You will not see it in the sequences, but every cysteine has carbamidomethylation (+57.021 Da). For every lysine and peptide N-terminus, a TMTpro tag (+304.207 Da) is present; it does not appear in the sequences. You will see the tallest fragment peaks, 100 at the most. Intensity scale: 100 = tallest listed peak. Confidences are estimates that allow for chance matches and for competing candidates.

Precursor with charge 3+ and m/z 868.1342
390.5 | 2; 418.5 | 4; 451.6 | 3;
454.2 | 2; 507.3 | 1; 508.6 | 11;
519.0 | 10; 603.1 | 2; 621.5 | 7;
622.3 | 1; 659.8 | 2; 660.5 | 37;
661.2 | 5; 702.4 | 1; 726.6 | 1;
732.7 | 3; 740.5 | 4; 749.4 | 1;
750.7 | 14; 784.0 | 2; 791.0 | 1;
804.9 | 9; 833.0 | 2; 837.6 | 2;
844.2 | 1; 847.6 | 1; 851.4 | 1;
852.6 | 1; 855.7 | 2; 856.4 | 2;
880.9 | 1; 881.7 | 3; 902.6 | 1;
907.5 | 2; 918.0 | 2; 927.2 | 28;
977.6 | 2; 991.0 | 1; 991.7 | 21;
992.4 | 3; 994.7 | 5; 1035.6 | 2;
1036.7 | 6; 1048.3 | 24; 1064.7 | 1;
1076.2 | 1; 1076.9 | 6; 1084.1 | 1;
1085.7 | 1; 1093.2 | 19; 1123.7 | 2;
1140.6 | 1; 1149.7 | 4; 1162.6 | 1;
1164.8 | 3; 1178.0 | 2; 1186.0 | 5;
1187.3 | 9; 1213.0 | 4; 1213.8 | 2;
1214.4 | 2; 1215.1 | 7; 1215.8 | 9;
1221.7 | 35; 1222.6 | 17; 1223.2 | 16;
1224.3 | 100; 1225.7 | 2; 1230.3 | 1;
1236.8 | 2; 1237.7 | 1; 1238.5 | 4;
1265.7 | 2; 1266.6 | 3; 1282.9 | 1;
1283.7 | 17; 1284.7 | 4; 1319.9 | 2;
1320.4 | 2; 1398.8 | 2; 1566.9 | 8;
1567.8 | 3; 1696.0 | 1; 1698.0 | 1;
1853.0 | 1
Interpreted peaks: 451.6: y1 +K, 508.6: y2 +G, 621.5: y3 +L, 750.7: y4 +E, 994.7: y6 +ED, 1123.7: y7 +E, 1283.7: y8 +C, 1398.8: y9 +D, 1566.9: y11 +PA, 1093.2: y14 2+ +GKE, 418.5: b1 +L, 1036.7: b4 +GKE, 519.0: b4 2+, 603.1: b6 2+ +PA, 1319.9: b7 +D, 660.5: b7 2+, 740.5: b8 2+ +C, 804.9: b9 2+ +E, 1853.0: b11 +ED, 927.2: b11 2+, 991.7: b12 2+ +E, 1048.3: b13 2+ +L, 1076.9: b14 2+ +G, 977.6: y6-NH3, 1266.6: y8-NH3, 1284.7: y8 M+1, 1567.8: y11 M+1
Sequence: LGKEPADCEEDELGK
Reliability: 0.99
PTMs: only the fixed ones
Mass error: +1.2 ppm
Bond coverage: 10 of 14
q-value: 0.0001
Source protein: Rod cGMP-specific 3',5'-cyclic phosphodiesterase subunit beta (Pde6b, P23440)
Protein positions: 473-487
Residues whose order the peaks leave open: G2-E4, P5-A6, E10-D11

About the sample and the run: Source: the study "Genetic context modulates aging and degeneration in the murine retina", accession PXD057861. Sample source (organism): Mus musculus. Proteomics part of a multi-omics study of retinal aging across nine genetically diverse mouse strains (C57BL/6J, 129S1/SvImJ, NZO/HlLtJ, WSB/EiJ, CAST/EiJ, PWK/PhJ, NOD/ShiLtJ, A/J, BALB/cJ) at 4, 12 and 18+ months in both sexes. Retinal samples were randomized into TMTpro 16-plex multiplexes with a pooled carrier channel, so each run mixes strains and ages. Sample details: material: retina; mixed conditions: nine mouse strains at 4, 12 and 18 months, both sexes, plus pooled carrier channel. The peptides result from digestion with trypsin. Acquisition details: instrument Orbitrap Eclipse, fragmentation CID. Fragment tolerance: 0.5 m/z.